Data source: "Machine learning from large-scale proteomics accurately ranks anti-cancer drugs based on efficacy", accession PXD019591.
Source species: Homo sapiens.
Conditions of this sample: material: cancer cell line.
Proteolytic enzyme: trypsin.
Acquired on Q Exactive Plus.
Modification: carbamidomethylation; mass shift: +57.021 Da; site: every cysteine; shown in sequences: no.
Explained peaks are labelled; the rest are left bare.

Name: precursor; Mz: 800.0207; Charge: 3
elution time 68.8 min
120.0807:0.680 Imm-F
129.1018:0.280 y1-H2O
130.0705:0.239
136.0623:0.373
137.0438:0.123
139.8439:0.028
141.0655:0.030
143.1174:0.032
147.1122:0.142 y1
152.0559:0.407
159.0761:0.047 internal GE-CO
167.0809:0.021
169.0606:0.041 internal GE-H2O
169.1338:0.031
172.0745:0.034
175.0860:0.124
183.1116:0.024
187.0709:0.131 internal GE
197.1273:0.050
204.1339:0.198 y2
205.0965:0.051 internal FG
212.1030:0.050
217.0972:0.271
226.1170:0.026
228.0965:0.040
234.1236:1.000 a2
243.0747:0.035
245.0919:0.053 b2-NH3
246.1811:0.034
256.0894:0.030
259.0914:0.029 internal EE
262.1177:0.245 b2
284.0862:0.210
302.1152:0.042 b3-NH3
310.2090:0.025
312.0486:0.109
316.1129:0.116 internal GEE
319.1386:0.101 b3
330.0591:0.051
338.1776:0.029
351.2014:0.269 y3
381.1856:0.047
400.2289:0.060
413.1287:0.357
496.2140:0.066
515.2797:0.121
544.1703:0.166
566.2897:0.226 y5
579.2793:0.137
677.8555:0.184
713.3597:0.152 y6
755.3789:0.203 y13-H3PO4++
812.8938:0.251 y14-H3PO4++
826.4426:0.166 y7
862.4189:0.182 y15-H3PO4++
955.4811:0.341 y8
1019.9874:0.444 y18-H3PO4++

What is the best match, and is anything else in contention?
NFGEEVDDES(+79.97)LKELFSQFGK, 0.99

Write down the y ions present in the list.
y1, y2, y3, y5, y6, y7 and y8.

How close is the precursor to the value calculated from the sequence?
The theoretical value, m/z 800.0211, yields a relative error of -0.5 ppm.

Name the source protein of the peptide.
Polyadenylate-binding protein 4 (PABPC4, Q13310), residues 197 to 216.

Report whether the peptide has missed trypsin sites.
1 missed: after K12.